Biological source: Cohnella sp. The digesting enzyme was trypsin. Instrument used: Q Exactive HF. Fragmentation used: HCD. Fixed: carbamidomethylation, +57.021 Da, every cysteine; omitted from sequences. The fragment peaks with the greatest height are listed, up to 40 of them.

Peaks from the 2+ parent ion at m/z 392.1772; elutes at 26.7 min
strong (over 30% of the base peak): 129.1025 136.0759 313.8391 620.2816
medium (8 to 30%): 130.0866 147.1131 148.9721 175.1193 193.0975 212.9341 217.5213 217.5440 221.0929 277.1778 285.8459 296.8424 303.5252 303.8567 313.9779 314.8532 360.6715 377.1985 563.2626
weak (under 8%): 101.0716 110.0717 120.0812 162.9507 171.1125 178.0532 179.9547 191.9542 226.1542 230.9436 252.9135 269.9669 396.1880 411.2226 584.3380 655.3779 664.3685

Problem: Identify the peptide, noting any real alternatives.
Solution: YGADAMR [85%]

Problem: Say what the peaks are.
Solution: Y immonium (136.0759) | y1 (175.1193) | a2 (193.0975) | b2 (221.0929) | y3 (377.1985) | y5 (563.2626) | y6 (620.2816)

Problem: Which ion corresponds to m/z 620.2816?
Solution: The ion y6 accounts for m/z 620.2816: the last 6 residues (GADAMR), charge 1+.

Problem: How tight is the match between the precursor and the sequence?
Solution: The expected m/z is 392.1763, making the error +2.2 ppm.

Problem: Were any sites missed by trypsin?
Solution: Zero missed sites.